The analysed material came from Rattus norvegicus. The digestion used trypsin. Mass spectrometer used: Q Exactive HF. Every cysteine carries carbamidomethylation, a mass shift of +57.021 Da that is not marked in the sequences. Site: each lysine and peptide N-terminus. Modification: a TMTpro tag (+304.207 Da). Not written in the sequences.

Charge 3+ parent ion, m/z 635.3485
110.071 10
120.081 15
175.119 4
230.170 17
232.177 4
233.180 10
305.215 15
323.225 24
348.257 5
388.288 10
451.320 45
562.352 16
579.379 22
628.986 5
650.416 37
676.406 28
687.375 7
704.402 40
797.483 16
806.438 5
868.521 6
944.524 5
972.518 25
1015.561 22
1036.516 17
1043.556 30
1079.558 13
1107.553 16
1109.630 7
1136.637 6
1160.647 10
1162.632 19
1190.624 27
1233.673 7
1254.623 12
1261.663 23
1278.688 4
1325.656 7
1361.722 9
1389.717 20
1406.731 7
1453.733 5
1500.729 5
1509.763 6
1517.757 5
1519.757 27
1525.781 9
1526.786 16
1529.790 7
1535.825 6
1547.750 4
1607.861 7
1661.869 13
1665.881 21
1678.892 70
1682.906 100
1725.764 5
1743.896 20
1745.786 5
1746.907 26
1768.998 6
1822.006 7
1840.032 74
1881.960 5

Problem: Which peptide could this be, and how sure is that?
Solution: RQDM[+15.9949]ANAFAQK
Confidence: 99%

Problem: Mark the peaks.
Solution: 120.08: F immonium, 305.22: whole tag, 451.32: y1, 562.35: y2-NH3, 579.38: y2, 650.42: y3, 676.41: a3, 687.38: b3-NH3, 704.40: b3, 797.48: y4, 868.52: y5, 972.52: b6-CH4SO, 1036.52: b6, 1043.56: b7-CH4SO, 1079.56: a7, 1107.55: b7, 1136.64: y8-CH4SO, 1190.62: b8-CH4SO, 1254.62: b8, 1261.66: b9-CH4SO, 1325.66: b9, 1389.72: b10-CH4SO